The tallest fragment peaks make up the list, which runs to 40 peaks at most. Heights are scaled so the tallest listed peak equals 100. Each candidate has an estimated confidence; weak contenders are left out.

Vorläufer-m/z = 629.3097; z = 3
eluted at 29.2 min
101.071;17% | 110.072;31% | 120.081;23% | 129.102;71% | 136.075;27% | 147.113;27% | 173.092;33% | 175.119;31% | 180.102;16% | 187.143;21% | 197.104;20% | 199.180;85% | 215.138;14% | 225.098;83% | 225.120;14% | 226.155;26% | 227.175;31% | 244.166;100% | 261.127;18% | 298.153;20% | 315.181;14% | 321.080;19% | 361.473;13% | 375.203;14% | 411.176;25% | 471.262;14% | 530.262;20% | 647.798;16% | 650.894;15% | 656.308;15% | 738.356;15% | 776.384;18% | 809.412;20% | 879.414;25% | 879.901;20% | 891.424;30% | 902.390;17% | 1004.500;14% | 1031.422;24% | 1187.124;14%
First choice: SHWKSQQLDSNVTMPK
Assignment confidence: 99%
Modified residues: none | Monoisotopic mass: 1884.9152 Da | Matched intensity: 46% | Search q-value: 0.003 | Taxon: Homo sapiens
Annotation:
m/z 101.071: Q immonium
m/z 110.072: H immonium
m/z 129.102: y1-H2O
m/z 147.113: y1
m/z 197.104: a2
m/z 225.098: b2
m/z 226.155: y2-H2O
m/z 244.166: y2
m/z 375.203: y3
m/z 411.176: b3
m/z 647.798: b11-NH3++
m/z 656.308: b11++
m/z 891.424: y8
m/z 1004.500: y9

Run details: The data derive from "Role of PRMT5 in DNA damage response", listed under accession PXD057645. The biological material was derived from Homo sapiens. The study examines PRMT5, a symmetric arginine dimethyltransferase, and its interacting nuclear and mitochondrial proteins in human cells, and evaluates arginine methylation of these partners. Experimental condition: treatment: untreated. Proteins were cut into peptides with trypsin. Instrument = Orbitrap Exploris 240; fragmentation = HCD.